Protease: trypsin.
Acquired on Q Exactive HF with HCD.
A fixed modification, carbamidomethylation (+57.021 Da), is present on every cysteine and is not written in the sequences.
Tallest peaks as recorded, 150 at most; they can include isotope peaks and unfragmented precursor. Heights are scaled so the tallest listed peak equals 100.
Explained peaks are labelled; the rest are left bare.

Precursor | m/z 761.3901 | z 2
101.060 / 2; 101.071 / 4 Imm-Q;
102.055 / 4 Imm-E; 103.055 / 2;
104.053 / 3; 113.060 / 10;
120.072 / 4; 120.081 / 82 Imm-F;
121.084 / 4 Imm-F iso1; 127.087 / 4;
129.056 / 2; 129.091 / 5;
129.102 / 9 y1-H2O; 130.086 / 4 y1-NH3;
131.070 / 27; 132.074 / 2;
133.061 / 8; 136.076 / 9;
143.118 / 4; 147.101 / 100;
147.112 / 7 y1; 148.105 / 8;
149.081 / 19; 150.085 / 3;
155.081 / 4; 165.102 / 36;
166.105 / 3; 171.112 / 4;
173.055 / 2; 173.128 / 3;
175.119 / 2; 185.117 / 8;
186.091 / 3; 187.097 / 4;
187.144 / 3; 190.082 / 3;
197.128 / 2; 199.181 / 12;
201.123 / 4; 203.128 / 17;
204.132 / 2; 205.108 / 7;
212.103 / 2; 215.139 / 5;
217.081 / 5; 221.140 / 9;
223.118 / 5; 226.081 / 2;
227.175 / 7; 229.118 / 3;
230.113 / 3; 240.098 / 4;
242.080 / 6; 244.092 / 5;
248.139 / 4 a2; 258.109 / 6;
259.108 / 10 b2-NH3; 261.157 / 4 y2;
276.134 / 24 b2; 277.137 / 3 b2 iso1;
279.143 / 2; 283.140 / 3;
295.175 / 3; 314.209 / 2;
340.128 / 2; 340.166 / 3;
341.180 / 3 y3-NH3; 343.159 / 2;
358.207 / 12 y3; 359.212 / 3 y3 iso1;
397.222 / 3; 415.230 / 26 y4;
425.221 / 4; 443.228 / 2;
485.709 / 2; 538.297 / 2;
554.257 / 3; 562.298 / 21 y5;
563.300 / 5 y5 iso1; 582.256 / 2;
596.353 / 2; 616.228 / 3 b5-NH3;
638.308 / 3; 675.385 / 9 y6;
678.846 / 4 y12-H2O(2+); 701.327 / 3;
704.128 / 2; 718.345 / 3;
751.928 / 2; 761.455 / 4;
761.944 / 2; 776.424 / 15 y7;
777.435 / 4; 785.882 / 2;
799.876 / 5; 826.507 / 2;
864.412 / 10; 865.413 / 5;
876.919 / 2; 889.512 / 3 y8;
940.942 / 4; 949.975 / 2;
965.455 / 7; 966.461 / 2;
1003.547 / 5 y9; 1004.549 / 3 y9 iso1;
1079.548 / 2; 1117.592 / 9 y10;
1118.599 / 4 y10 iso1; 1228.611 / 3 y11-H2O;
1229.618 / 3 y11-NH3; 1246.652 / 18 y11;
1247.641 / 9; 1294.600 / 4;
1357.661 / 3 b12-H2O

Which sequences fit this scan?
FQENNLTIFGPNK
Confidence: 99%

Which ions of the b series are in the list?
b2.